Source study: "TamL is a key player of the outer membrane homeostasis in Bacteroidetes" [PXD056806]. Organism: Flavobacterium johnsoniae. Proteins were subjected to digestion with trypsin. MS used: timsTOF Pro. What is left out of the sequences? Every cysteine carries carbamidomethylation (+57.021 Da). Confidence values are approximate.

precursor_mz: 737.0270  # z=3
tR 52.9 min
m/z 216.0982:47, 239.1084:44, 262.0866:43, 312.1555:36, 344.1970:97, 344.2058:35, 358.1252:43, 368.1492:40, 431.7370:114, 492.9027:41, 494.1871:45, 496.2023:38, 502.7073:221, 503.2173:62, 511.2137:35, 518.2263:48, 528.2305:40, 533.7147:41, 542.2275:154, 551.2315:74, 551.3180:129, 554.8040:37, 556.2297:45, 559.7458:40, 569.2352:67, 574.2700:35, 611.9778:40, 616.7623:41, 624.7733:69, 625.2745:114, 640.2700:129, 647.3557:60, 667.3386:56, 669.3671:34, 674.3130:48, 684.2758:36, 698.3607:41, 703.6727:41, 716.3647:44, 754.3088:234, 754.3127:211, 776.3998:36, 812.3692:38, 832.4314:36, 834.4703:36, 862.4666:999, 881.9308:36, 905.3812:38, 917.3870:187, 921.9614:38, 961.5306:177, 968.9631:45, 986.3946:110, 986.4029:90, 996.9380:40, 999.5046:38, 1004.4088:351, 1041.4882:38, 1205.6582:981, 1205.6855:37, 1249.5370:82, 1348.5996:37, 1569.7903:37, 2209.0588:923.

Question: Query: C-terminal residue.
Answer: That is lysine (K).

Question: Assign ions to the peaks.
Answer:
862.4666	y7
1205.6582	y10
2209.0588	prec
1004.4088	b9
502.7073	b9 2+
754.3127	b7
917.3870	b8
961.5306	y8
542.2275	b10-H2O 2+
551.3180	y4
640.2700	b6
431.7370	y7 2+
986.3946	b9-H2O
344.1970	internal-PFV
551.2315	b10 2+
624.7733	b11 2+
569.2352	b5
674.3130	b12 2+
494.1871	b9-NH3 2+
716.3647	internal-PVDEKF
368.1492	b3
554.8040	y9 2+
1569.7903	y13
312.1555	internal-PVD
776.3998	y13-H2O 2+

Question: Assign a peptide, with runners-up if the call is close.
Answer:
- THENSANYSPFVPVDEKFK (prob. 0.99)

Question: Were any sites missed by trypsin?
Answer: 1 skipped, after K17.

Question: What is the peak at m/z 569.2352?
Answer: m/z 569.2352 corresponds to b5, i.e. the first 5 residues (THENS), charge 1+.

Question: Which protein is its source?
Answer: Protease-4 (SAMN05444388_101194, A0A1M5G010), residues 432 to 450 (shared; other genes: 1).

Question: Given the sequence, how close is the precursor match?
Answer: Error in ppm: +4.7 (calculated m/z 737.0235).